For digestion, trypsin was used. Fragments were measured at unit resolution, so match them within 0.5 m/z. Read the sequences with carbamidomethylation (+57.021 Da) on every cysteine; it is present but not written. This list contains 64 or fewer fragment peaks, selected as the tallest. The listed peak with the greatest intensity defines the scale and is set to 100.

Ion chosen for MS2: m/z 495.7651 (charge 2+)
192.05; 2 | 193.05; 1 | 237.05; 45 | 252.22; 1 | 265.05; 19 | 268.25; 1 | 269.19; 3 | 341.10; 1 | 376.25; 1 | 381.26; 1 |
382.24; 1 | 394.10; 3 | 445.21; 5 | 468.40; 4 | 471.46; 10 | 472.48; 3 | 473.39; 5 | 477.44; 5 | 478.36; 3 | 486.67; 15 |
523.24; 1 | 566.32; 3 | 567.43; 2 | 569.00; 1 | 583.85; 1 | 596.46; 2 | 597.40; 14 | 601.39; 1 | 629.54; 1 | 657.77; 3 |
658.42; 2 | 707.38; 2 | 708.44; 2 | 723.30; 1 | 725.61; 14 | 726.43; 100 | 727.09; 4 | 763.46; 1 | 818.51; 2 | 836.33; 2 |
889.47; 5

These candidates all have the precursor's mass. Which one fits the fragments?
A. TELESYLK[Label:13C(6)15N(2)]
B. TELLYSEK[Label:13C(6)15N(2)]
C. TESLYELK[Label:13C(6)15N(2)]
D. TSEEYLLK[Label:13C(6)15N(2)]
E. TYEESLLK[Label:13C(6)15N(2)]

Best fit: E
b and y ions with a match: 6 for A, 4 for B, 5 for C, 6 for D and 12 for E.

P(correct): 99%
Ions assigned: y4 468.40, y5 597.40, y6 726.43, y7 889.47, y7 2+ 445.21, b2 265.05, b3 394.10, b7 836.33, y6-H2O 708.44, b7-H2O 818.51, a2 237.05, parent-H2O 2+ 486.67